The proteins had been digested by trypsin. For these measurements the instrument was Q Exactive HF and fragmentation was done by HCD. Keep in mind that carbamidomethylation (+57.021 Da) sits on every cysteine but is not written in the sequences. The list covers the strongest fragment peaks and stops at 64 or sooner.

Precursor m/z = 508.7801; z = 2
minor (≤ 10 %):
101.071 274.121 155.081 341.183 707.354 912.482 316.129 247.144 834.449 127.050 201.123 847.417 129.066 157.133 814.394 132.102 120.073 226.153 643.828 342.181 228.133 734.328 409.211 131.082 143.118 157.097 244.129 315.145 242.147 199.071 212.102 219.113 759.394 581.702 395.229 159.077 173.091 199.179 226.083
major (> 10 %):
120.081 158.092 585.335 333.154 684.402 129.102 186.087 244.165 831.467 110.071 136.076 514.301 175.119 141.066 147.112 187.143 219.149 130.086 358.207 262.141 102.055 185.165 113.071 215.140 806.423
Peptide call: NAFVAGVNPK, probability 0.99
Theoretical neutral mass: 1015.5451 Da
Share of listed intensity explained: 69%
Precursor neutral mass: 1015.546 Da
Marked peaks:
101.071,int(AG-CO)
120.081,imm F
129.066,int(AG)
129.102,y1-H2O
130.086,y1-NH3
147.112,y1
157.097,int(GV)
158.092,a2
186.087,b2
212.102,int(NP)
219.113,int(AF)
219.149,int(FV-CO)
226.153,y2-H2O
228.133,int(VAG)
244.165,y2
247.144,int(FV)
315.145,b3-H2O
316.129,b3-NH3
333.154,b3
341.183,y3-NH3
358.207,y3
514.301,y5
585.335,y6
684.402,y7
831.467,y8